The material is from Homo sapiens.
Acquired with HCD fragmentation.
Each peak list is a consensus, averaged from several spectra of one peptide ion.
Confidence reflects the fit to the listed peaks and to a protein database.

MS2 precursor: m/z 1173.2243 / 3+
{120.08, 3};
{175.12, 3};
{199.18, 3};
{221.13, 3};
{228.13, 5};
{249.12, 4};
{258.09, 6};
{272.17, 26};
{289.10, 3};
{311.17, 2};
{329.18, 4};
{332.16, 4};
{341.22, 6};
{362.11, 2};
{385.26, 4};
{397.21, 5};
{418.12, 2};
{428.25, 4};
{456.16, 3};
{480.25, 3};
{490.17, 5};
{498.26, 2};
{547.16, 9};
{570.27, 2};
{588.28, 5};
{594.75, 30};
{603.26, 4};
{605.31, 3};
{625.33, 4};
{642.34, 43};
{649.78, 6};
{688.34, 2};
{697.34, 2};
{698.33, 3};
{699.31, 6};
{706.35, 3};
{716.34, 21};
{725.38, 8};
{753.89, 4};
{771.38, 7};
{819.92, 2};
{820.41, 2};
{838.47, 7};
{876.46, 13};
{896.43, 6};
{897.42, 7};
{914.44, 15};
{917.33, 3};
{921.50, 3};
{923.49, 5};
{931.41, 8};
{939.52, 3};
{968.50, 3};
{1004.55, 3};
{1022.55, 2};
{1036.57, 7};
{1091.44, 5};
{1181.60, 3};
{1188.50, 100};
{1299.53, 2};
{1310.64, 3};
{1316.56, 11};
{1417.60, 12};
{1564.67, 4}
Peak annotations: [(120.08, "immonium F"), (175.12, "y1"), (199.18, "a2"), (221.13, "internal-TF-28"), (228.13, "internal-LN"), (249.12, "internal-TF"), (258.09, "internal-PC(cam)"), (272.17, "y2"), (289.10, "internal-C(cam)Q"), (311.17, "internal-TLN-18"), (329.18, "internal-TLN"), (341.22, "b3"), (362.11, "internal-NSC(cam)"), (385.26, "y3"), (397.21, "internal-PGLE"), (418.12, "internal-PC(cam)C(cam)"), (428.25, "b4"), (490.17, "internal-NSC(cam)Q"), (498.26, "internal-PGLET"), (547.16, "internal-PC(cam)C(cam)E"), (570.27, "b5-18"), (588.28, "b5"), (594.75, "y9^2+"), (642.34, "y5"), (649.78, "y10-18^2+"), (688.34, "a6"), (698.33, "b6-18"), (699.31, "b6-17"), (716.34, "b6"), (771.38, "y6"), (896.43, "b8-18"), (897.42, "b8-17"), (914.44, "b8"), (931.41, "y7"), (1091.44, "y8"), (1181.60, "b11"), (1188.50, "y9"), (1299.53, "y10-17"), (1310.64, "b12"), (1316.56, "y10"), (1417.60, "y11"), (1564.67, "y12")]
Peptide: LLNSC(cam)QPTPGLETLNLTTFTQPC(cam)C(cam)EPC(cam)LPR
Confidence: almost certain
Alternative assignments: nothing close
Modified residues: carbamidomethylation on C5, carbamidomethylation on C23, carbamidomethylation on C24 and carbamidomethylation on C27
Matched intensity: 81%
Bond coverage: 18 of 29